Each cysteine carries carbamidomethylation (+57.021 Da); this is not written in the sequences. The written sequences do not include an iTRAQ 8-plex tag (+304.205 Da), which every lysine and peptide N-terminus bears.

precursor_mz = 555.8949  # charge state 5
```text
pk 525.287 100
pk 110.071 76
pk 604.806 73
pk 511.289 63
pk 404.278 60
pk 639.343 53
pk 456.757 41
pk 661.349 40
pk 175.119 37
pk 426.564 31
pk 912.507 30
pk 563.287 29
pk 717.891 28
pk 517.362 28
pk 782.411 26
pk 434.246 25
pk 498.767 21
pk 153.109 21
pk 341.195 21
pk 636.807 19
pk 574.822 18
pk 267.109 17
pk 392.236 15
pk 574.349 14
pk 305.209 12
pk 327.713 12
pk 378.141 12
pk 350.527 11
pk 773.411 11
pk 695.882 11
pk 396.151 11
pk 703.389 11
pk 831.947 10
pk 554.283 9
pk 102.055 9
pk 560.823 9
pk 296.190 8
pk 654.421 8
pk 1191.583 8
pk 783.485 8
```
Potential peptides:
1) VLHEEHVELLM[Oxidation]EEFEFLRR: 99%
Monoisotopic mass: 2774.4368 Da; Precursor error: +0.5 ppm; Bonds covered: 15 of 18; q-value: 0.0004; Protein match: Biliverdin reductase A (Blvra, P46844); Location: 119-137; Precursor neutral mass: 2774.438 Da; Residues the ladder does not order: F14-E15, F16-R18
What each peak is:
* 525.287 = b6^2
* 110.071 = imm. H
* 604.806 = y9-CH4SO^2
* 404.278 = b1
* 639.343 = b8^2
* 456.757 = b5^2
* 175.119 = y1
* 426.564 = b8^3
* 912.507 = b5
* 563.287 = y8^2
* 517.362 = b2
* 434.246 = y6^2
* 498.767 = y7^2
* 636.807 = y9^2
* 574.822 = b7^2
* 267.109 = int. HE
* 392.236 = b4^2
* 574.349 = y4-NH3
* 305.209 = intact tag
* 327.713 = b3^2
* 378.141 = int. HEE-H2O
* 350.527 = b6^3
* 695.882 = b9^2
* 396.151 = int. HEE
* 703.389 = y5-NH3
* 554.283 = y8-H2O^2
* 102.055 = imm. E
* 296.190 = y4^2
* 654.421 = b3

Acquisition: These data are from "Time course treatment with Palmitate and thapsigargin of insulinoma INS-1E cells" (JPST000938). The sample was obtained from Rattus rattus. Sample conditions: material: INS-1E insulinoma cells; strain: INS-1E. The proteins had been digested by trypsin. Which instrument and fragmentation? LTQ Orbitrap Velos and HCD.